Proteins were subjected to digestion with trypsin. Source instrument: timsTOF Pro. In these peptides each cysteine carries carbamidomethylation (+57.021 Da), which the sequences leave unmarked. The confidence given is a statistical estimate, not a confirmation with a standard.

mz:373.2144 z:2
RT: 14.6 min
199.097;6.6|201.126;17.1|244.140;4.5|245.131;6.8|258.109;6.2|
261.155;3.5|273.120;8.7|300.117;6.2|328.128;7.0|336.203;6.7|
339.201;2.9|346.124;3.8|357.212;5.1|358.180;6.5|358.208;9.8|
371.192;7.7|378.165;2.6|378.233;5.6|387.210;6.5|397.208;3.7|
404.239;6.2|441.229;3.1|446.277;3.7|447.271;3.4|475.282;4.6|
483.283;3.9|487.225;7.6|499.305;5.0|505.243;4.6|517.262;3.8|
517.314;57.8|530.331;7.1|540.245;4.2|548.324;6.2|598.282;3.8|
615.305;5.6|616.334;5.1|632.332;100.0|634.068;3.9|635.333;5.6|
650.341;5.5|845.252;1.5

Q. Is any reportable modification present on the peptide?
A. No modifications to list.

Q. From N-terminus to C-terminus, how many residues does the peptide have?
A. Number of residues: 7.

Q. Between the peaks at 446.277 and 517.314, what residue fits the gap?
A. The separation is 71.037, consistent with alanine (A) at residue mass 71.037.

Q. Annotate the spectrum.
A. 446.277 -> y4; 517.314 -> y5; 632.332 -> y6; 371.192 -> b4; 244.140 -> y2-H2O; 358.208 -> y3-NH3; 499.305 -> y5-H2O; 615.305 -> y6-NH3; 201.126 -> a2; 258.109 -> int(DAA)

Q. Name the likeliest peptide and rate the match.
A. IDAALSR
Assignment confidence: high, 95%

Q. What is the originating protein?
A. RNA polymerase-binding transcription factor DksA (dksA, Q57D94), residues 85 to 91.

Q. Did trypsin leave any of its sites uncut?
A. None were missed.